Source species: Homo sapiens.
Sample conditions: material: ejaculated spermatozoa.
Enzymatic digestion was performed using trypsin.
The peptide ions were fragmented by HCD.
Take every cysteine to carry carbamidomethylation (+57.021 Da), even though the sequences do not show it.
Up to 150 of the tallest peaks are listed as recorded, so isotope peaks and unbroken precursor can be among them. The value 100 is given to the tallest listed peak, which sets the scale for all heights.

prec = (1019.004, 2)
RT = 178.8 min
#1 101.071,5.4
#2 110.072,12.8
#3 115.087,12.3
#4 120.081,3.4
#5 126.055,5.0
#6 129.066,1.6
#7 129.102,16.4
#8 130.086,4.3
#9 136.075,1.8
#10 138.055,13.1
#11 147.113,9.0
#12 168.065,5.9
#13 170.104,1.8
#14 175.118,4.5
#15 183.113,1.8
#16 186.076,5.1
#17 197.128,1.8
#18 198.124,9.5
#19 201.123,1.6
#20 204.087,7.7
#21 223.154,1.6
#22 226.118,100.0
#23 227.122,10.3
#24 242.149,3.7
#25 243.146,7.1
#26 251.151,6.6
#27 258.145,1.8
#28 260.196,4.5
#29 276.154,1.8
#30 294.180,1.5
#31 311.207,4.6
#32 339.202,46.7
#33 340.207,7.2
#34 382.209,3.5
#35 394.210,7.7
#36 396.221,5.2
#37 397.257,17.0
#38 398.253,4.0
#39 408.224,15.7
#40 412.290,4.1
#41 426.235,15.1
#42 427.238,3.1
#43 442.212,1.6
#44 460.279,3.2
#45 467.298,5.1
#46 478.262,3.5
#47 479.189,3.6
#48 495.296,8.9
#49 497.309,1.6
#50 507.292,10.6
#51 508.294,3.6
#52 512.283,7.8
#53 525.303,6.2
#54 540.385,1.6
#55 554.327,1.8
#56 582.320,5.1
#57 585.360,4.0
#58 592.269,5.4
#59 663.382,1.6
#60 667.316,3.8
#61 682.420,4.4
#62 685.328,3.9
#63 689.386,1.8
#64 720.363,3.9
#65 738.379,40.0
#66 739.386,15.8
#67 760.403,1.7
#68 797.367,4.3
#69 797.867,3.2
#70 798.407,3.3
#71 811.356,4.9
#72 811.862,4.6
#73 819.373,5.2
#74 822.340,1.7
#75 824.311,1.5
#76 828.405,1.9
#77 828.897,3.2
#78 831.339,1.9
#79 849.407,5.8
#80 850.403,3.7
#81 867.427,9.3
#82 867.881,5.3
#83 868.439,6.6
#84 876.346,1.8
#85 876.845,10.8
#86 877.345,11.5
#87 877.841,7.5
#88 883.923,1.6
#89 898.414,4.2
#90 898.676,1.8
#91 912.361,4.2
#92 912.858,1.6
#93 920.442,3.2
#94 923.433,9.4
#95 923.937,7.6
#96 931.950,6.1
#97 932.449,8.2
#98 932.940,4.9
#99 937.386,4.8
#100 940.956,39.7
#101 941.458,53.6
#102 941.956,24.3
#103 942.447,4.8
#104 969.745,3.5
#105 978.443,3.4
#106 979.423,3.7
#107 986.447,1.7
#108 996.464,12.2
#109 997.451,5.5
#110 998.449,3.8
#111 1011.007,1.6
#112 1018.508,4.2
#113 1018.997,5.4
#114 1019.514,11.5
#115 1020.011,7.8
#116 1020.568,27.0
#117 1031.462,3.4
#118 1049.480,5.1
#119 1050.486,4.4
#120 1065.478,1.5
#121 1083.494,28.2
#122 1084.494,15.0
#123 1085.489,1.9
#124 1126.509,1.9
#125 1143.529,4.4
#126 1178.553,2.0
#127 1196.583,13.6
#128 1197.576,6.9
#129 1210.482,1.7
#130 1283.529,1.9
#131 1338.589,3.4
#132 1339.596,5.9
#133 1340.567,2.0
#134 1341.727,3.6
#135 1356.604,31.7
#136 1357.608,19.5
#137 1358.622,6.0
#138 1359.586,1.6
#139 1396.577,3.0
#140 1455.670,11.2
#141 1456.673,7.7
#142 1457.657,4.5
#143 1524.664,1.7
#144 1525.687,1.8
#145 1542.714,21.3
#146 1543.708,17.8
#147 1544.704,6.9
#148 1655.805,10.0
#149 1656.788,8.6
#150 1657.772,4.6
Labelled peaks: 147.113 [y1] | 260.196 [y2] | 397.257 [y3] | 512.283 [y4] | 738.379 [y6] | 867.427 [y7] | 996.464 [y8] | 1083.494 [y9] | 1196.583 [y10] | 1356.604 [y11] | 1455.670 [y12] | 1542.714 [y13] | 1655.805 [y14] | 828.405 [y14++] | 940.956 [y16++] | 382.209 [b4] | 495.296 [b5] | 582.320 [b6] | 130.086 [y1-NH3] | 720.363 [y6-H2O] | 849.407 [y7-H2O] | 978.443 [y8-H2O] | 979.423 [y8-NH3] | 1065.478 [y9-H2O] | 1178.553 [y10-H2O] | 1338.589 [y11-H2O] | 1339.596 [y11-NH3] | 1525.687 [y13-NH3] | 883.923 [y15-NH3++] | 931.950 [y16-H2O++] | 932.449 [y16-NH3++] | 478.262 [b5-NH3] | 663.382 [b7-H2O] | 129.102 [a2] | 467.298 [a5] | 554.327 [a6] | 1018.997 [precursor++] | 183.113 [internal LS-H2O] | 197.128 [internal VP] | 198.124 [internal PQ-CO] | 201.123 [internal LS] | 223.154 [internal HI-CO] | 226.118 [internal PQ] | 242.149 [internal QL] | 251.151 [internal HI] | 339.202 [internal PQL] | 426.235 [internal PQLS] | 479.189 [internal PEDH] | 525.303 [internal PQLSV] | 592.269 [internal PEDHI] | 101.071 [imm. Q] | 110.072 [imm. H] | 227.122 [internal PQ M+1] | 340.207 [internal PQL M+1] | 427.238 [internal PQLS M+1] | 739.386 [y6 M+1] | 850.403 [y7-H2O M+1] | 941.458 [y16++ M+1] | 941.956 [y16++ M+2] | 1084.494 [y9 M+1] | 1085.489 [y9 M+2] | 1197.576 [y10 M+1] | 1357.608 [y11 M+1] | 1358.622 [y11 M+2] | 1456.673 [y12 M+1] | 1543.708 [y13 M+1] | 1544.704 [y13 M+2]
Peptide call: GVPQLSVCLSEEPEDHIK, 99%
Theoretical neutral mass: 2035.9885 Da; Matched intensity: 66%; Cleavages seen: 14 of 17; From protein: Sperm-associated antigen 6 (SPAG6, O75602); Taxon: Homo sapiens; Order not fixed by the main ion series: G1-V2, P3-Q4, P13-E14